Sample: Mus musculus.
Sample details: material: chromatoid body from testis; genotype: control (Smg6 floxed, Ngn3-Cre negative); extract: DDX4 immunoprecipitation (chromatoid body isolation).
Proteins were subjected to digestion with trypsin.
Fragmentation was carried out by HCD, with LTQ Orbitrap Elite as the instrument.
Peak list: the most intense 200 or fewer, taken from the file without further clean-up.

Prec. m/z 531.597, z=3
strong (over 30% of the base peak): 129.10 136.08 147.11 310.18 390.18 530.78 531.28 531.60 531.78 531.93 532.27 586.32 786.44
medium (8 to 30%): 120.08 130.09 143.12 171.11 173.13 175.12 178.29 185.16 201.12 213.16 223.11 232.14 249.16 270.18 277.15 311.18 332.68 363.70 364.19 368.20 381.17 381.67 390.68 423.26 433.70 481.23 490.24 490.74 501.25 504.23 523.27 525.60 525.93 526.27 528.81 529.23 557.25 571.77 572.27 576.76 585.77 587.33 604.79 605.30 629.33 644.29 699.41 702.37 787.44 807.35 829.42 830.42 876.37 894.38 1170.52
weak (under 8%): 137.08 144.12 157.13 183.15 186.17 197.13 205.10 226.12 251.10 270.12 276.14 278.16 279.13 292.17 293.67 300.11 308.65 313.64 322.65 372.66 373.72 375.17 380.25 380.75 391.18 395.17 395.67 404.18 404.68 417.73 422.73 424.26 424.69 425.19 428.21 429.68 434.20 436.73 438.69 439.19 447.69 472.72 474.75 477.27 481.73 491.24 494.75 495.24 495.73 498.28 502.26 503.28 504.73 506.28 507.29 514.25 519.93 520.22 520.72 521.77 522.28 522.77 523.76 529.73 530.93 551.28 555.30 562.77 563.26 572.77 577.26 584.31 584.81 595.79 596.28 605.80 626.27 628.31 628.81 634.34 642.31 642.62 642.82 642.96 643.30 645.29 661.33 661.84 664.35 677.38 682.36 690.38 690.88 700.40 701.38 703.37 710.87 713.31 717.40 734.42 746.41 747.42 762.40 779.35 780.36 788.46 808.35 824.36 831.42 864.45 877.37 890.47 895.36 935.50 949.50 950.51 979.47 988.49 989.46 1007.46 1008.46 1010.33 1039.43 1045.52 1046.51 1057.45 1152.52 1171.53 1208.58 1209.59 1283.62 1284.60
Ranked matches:
  C[Pyro-carbamidomethyl]RKESYSIYIYK (likely)
Observed mass: 1591.769 Da
Interpreted peaks:
m/z 129.10: y1-H2O
m/z 130.09: y1-NH3
m/z 136.08: immonium Y
m/z 137.08: immonium Y 13C
m/z 147.11: y1
m/z 173.13: int SI-CO
m/z 201.12: int SI
m/z 223.11: int SY-CO
m/z 249.16: int IY-CO
m/z 251.10: int SY
m/z 270.12: b4-H2O^2
m/z 277.15: int IY
m/z 278.16: int IY 13C
m/z 279.13: b4^2
m/z 292.17: y2-H2O
m/z 293.67: y4^2
m/z 300.11: b2
m/z 310.18: y2
m/z 311.18: y2 13C
m/z 313.64: b5-H2O^2
m/z 322.65: b5^2
m/z 395.17: b6-H2O^2
m/z 395.67: b6-H2O^2 13C
m/z 404.18: b6^2
m/z 404.68: b6^2 13C
m/z 423.26: y3
m/z 424.26: y3 13C
m/z 428.21: b3
m/z 438.69: b7-H2O^2
m/z 439.19: b7-H2O^2 13C
m/z 447.69: b7^2
m/z 477.27: int SIYI
m/z 495.24: b8-H2O^2
m/z 495.73: b8-H2O^2 13C
m/z 504.23: b8^2
m/z 504.73: b8^2 13C
m/z 525.60: precursor-H2O^3
m/z 525.93: precursor-H2O^3 13C
m/z 531.60: precursor^3
m/z 531.93: precursor^3 13C
m/z 532.27: precursor^3 13C2
m/z 557.25: b4
m/z 576.76: b9-H2O^2
m/z 577.26: b9-H2O^2 13C
m/z 585.77: b9^2
m/z 586.32: y4
m/z 587.33: y4 13C
m/z 626.27: b5-H2O
m/z 642.31: b10^2
m/z 644.29: b5
m/z 645.29: b5 13C
m/z 699.41: y5
m/z 700.40: y5 13C
m/z 779.35: a6
m/z 780.36: a6 13C
m/z 786.44: y6
m/z 787.44: y6 13C
m/z 807.35: b6
m/z 808.35: b6 13C
m/z 876.37: b7-H2O
m/z 877.37: b7-H2O 13C
m/z 894.38: b7
m/z 949.50: y7
m/z 950.51: y7 13C
m/z 979.47: a8
m/z 989.46: b8-H2O
m/z 1007.46: b8
m/z 1008.46: b8 13C
m/z 1152.52: b9-H2O
m/z 1170.52: b9
m/z 1171.53: b9 13C
m/z 1283.62: b10